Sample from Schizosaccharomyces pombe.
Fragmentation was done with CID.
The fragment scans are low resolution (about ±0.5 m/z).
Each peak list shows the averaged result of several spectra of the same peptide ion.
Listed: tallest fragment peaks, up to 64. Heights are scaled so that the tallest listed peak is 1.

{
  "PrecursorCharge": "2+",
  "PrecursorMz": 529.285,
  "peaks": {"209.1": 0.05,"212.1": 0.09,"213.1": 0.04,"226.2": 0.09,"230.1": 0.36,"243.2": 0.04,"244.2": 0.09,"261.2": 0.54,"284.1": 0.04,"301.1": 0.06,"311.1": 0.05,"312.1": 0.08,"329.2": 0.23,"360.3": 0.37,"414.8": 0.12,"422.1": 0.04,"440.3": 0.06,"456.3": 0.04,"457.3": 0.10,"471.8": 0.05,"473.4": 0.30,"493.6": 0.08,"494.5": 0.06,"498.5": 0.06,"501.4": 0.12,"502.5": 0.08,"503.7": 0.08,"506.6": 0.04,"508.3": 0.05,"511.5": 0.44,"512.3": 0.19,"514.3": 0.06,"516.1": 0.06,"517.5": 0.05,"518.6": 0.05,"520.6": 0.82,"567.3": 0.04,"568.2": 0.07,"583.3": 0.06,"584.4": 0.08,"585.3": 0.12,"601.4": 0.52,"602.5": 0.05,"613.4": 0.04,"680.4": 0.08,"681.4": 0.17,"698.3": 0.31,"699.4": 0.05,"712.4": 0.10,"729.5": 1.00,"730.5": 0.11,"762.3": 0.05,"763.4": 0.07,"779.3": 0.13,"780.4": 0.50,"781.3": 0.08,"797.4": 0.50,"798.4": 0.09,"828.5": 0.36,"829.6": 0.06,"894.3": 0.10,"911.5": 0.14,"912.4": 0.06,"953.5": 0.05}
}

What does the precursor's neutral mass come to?
M = (m/z − 1.00728) × 2 = 1056.555 Da.

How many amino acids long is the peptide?
9 amino acid residues.

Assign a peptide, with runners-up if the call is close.
DNVQQLVNK, probability 99%

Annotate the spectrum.
212.1 = b2-18, 230.1 = b2, 243.2 = y2-18, 244.2 = y2-17, 261.2 = y2, 311.1 = b3-18, 312.1 = b3-17, 329.2 = b3, 360.3 = y3, 414.8 = y7^2+, 440.3 = b4-17, 456.3 = y4-17, 457.3 = b4, 471.8 = y8^2+, 473.4 = y4, 520.6 = prec-18^2+, 567.3 = b5-18, 568.2 = b5-17, 584.4 = y5-17, 585.3 = b5, 601.4 = y5, 602.5 = y5 iso1, 680.4 = b6-18, 681.4 = b6-17, 698.3 = b6, 699.4 = b6 iso1, 712.4 = y6-17, 729.5 = y6, 730.5 = y6 iso1, 780.4 = b7-17, 781.3 = b7-17 iso1, 797.4 = b7, 798.4 = b7 iso1, 828.5 = y7, 829.6 = y7 iso1, 911.5 = b8, 912.4 = b8 iso1

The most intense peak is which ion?
m/z 729.5 is due to y6, that is, the last 6 residues (QQLVNK), charge 1+.

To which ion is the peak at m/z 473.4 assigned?
Ion y4 is the peak at m/z 473.4: the last 4 residues (LVNK), charge 1+.

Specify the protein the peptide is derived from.
Ribosome biogenesis regulatory protein homolog (SPBC29A3.16, O59678), residues 46 to 54.